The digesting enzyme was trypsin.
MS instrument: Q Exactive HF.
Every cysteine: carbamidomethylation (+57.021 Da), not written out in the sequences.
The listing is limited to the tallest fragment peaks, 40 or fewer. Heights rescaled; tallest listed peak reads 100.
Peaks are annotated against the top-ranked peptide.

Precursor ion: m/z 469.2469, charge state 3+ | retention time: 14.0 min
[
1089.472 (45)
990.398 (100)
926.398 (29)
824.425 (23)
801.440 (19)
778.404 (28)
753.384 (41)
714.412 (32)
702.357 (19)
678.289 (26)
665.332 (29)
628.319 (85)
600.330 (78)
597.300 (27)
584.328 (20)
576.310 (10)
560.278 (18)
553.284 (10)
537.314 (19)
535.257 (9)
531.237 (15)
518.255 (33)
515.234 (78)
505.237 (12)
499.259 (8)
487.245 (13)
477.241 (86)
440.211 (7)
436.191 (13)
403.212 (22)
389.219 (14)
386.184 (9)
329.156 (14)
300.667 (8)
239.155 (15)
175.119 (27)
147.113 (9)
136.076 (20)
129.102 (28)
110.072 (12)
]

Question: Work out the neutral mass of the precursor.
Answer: Taking the proton mass 1.00728 off the m/z and then multiplying by 3 gives 1404.719 Da.

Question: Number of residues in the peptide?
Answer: 11 residues.

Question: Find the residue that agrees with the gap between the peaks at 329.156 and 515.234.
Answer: The gap amounts to 186.078; the matching residue is tryptophan (W) at residue mass 186.079.

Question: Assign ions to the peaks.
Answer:
y1 +K	147.113
y5	665.332
y6 +I	778.404
b3 +GRD	329.156
b4 +W	515.234
b5 +I	628.319
y1-H2O	129.102
y6-CH4SO	714.412

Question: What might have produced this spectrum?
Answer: GRDWIIDQM(+15.99)KK
Confidence: confident, 99%
Further peaks fit a co-eluting peptide: M(+15.99)DKM(+15.99)TVHDVVLVGGSTR, charge 4, m/z 469.99; its peaks: y1 175.119, y5 477.241, y6 576.310, b8 990.398, b9 1089.472